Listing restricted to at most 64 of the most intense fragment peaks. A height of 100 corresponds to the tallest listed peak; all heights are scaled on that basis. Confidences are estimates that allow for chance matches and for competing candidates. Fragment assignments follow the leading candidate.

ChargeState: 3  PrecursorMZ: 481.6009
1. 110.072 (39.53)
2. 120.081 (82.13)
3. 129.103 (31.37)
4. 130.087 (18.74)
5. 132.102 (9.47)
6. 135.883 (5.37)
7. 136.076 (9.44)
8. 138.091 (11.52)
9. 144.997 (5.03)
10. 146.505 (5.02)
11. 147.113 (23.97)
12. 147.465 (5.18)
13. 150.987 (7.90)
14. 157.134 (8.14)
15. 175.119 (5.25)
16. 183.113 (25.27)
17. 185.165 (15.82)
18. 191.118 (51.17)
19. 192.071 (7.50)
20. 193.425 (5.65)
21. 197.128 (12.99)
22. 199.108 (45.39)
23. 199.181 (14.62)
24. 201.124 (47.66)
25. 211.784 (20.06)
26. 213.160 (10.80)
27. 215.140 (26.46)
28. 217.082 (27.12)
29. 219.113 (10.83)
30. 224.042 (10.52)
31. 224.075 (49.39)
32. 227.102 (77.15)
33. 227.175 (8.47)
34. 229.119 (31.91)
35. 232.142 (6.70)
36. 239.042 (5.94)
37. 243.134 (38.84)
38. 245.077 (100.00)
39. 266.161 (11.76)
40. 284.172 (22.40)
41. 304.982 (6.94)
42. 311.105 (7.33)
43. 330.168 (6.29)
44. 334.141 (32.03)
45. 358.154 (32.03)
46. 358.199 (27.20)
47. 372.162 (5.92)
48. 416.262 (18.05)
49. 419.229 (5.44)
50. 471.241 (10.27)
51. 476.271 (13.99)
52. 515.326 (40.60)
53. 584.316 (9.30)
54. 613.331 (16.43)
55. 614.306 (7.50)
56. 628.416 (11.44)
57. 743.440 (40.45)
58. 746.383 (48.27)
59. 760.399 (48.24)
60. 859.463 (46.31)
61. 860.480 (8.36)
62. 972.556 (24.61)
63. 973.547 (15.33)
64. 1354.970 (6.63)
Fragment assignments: 147.113 (y1 +K), 476.271 (y4 +SLE), 613.331 (y5 +H), 760.399 (y6 +F), 859.463 (y7 +V), 972.556 (y8 +I), 229.119 (b2 +ID), 358.154 (b3 +E), 471.241 (b4 +I), 584.316 (b10(2+)), 129.103 (y1-H2O), 130.087 (y1-NH3), 201.124 (a2), 330.168 (a3), 110.072 (Imm-H), 120.081 (Imm-F)
First choice: IDEIIVFHSLEK
ID confidence: 0.99
Formula: C67H107N15O20; Theoretical neutral mass: 1441.7817 Da; Mass error: -0.6 ppm; Share of listed intensity explained: 33%; Bonds covered: 9 of 11; Species: Bacillus subtilis

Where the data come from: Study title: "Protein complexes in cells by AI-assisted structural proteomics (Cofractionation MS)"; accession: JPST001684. This sample is of Bacillus subtilis subsp. subtilis str. 168 origin. Experimental condition: strain: 168. Proteins were cut into peptides with trypsin. These spectra were measured on Q Exactive.